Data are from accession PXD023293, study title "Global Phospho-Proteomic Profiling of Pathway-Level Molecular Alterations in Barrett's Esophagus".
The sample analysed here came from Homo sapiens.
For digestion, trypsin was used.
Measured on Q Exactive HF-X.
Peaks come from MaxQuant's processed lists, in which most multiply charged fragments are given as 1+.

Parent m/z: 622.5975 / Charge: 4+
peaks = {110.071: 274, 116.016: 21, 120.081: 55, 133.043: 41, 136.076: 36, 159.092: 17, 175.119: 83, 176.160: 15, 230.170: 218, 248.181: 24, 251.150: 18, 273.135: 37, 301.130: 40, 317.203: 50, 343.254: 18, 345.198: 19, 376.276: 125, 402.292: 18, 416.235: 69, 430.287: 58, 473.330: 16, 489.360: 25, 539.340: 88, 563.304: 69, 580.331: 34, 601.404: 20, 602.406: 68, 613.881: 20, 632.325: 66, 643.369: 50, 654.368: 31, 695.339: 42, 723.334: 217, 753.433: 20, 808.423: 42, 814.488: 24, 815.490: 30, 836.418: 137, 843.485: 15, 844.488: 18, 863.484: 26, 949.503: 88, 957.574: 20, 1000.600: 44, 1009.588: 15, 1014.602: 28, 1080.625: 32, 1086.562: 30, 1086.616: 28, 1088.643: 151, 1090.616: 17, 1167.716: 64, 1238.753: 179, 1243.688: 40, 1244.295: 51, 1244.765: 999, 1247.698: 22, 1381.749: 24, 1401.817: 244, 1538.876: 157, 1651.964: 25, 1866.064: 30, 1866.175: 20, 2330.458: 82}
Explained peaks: y(1)+ +K[+229.1629] 376.276, y(2)+ +Y 539.340, y(3)+ +D 654.368, y(4)+ +V 753.433, y(6)+ +GK[+229.1629] 1167.716, y(7)+ +A 1238.753, y(8)+ +Y 1401.817, y(9)+ +H 1538.876, y(10)+ +I 1651.964, b(2)+ +[+229.1629]-AD 416.235, b(3)+ +F 563.304, b(4)+ +C[+57.0215] 723.334, b(5)+ +I 836.418, b(6)+ +I 949.503, b(7)+ +H 1086.562, a(4)+ 695.339, a(5)+ 808.423, internal-IH 251.150, internal-HY-CO 273.135, internal-HY 301.130, imm(H) 110.071, imm(F) 120.081, imm(C(cam)) 133.043, imm(Y) 136.076, intact tag 230.170
Best hit: [+229.1629]-ADFC[+57.0215]IIHYAGK[+229.1629]VDYK[+229.1629], very strong
PTMs: a TMT 6/10/11-plex tag on the N-terminus, carbamidomethylation on C4, a TMT 6/10/11-plex tag on K11 and a TMT 6/10/11-plex tag on K15
Chemical formula: C107[13C]12H182N23[15N]3O29S
Theoretical neutral mass: 2486.3600 Da
Matched intensity: 50%
Cleavages seen: 12 of 14